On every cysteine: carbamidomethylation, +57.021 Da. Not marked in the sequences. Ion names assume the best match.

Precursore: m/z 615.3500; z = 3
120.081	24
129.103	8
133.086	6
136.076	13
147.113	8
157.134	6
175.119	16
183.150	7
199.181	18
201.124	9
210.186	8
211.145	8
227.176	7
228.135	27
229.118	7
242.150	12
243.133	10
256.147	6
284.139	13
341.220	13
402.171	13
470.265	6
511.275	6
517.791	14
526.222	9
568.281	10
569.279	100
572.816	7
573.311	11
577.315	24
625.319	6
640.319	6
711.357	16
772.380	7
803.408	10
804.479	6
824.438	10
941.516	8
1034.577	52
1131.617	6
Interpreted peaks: y1 +R = 175.119, y4 +HQA = 511.275, y5 +E = 640.319, y6 +A = 711.357, y7 +I = 824.438, y9 +PL = 1034.577, y9++ = 517.791, b2 +(carb)-AL = 228.135, b3 +I = 341.220, b4 +E = 470.265, y10-H2O++ = 572.816, y10-NH3++ = 573.311
Peptide: (carb)-ALIEVLQPLIAEHQAR
Match probability: 99%
Alternative assignments: none found
Formula: C82H138N24O24 | Backbone bonds with an ion: 9 of 15 | Protein's organism: Homo sapiens | Stretches of unproven order: A1-L2, V5-Q7, P8-L9, H13-A15

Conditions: Origin (species): Homo sapiens. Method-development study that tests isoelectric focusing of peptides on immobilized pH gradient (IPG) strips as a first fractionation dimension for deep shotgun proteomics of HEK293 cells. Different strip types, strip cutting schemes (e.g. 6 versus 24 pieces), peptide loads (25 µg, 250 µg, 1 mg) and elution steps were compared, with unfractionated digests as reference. Sample conditions: run type: fraction series; strain: HEK293; material: cells; dose: 250 µg peptide; fraction: 05. Proteins were digested with trypsin. Fragment ions were generated by HCD.